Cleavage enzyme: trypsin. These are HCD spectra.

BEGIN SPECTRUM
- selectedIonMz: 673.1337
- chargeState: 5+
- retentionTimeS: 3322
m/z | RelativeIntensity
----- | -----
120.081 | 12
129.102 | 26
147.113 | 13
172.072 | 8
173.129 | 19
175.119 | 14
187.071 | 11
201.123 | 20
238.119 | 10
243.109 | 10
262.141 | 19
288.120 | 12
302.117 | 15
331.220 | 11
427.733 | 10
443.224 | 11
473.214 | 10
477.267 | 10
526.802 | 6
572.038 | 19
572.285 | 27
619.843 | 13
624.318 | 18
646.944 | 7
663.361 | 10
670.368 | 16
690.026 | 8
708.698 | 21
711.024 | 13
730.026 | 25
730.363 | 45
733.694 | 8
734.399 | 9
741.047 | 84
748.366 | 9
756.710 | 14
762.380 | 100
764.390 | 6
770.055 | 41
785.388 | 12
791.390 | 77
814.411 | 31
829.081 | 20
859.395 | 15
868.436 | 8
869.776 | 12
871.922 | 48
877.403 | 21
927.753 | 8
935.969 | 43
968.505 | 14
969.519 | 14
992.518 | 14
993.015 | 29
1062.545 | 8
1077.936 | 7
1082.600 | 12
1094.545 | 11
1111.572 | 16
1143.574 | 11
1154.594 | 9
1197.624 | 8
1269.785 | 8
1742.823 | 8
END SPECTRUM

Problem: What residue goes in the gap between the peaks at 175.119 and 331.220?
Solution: With a residue mass of 156.101, arginine (R) matches the gap of 156.101.

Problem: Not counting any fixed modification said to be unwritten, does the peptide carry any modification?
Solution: Yes, specifically oxidation on M14 and carbamidomethylation on C18.

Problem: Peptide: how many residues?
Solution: 31 amino acid residues.

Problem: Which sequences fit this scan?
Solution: VTNGAFTGEISPGM[Oxidation]IKDC[Carbamidomethyl]GATWVVLGHSERR
Reliability: 99%

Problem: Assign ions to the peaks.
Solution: y20+++ (762.380), y21+++ (791.390), y15++ (871.922), y19+++ M+1 (730.363), y16++ (935.969), y14++ (814.411), y17++ M+1 (993.015), b6-H2O (572.285), y19+++ (730.026), b9 (877.403), y22+++ (829.081), b2 (201.123), a2 (173.129), y16+++ (624.318), y11++ (670.368), b9-H2O (859.395), internal PGM[Oxidation] (302.117), y1 (175.119), y17++ (992.518), y10++ (619.843), y18+++ (711.024), internal TGE (288.120), imm. F (120.081), internal GE (187.071), y19++ (1094.545), b5 (443.224), y2 (331.220), y8++ (477.267), internal NGA (243.109), y7++ (427.733), y13++ (734.399), b8 (748.366), y19-CH4SO++ (1062.545), internal NG (172.072), y15 (1742.823), y9++ (526.802)

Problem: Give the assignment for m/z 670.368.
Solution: The ion y11++ accounts for m/z 670.368: the last 11 residues (TWVVLGHSERR), charge 2+.

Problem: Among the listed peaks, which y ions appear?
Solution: y1, y2, y7, y8, y9, y10, y11, y13, y14, y15, y16, y17, y18, y19, y20, y21 and y22.

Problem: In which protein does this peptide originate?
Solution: Triosephosphate isomerase (TPI1, P60174), residues 70 to 100.

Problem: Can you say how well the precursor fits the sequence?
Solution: By calculation the m/z is 673.1341, which means an error of -0.7 ppm.